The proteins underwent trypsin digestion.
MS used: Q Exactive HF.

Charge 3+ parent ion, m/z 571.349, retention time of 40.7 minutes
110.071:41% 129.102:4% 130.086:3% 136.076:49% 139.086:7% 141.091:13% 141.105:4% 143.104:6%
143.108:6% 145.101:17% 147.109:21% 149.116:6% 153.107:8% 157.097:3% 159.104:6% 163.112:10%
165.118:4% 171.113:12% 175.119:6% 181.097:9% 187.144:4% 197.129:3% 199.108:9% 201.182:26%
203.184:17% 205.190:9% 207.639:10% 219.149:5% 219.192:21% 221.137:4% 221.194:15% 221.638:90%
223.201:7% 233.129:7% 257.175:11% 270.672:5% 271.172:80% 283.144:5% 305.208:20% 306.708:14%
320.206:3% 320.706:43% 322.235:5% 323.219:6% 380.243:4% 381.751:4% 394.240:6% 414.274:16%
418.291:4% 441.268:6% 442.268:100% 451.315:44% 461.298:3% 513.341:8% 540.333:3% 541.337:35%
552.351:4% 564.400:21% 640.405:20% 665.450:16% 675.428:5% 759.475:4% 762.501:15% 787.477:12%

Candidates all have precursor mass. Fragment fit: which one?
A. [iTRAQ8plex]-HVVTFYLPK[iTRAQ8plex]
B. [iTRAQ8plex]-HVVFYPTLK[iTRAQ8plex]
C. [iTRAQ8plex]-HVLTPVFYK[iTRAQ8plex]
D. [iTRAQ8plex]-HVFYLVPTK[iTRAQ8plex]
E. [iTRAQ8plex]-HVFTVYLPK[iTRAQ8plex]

Option B. A count of matched b and y ions gives 7 for A, 13 for B, 5 for C, 5 for D and 5 for E.

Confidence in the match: 99%
Labelled peaks: 110.071 (immonium H); 136.076 (immonium Y); 171.113 (internal PT-CO); 181.097 (internal PT-H2O); 199.108 (internal PT); 221.638 (b1(2+)); 271.172 (b2(2+)); 320.706 (b3(2+)); 381.751 (y4(2+)); 394.240 (b4(2+)); 414.274 (a1); 442.268 (b1); 451.315 (y1); 513.341 (a2); 541.337 (b2); 564.400 (y2); 640.405 (b3); 665.450 (y3); 759.475 (a4); 762.501 (y4); 787.477 (b4)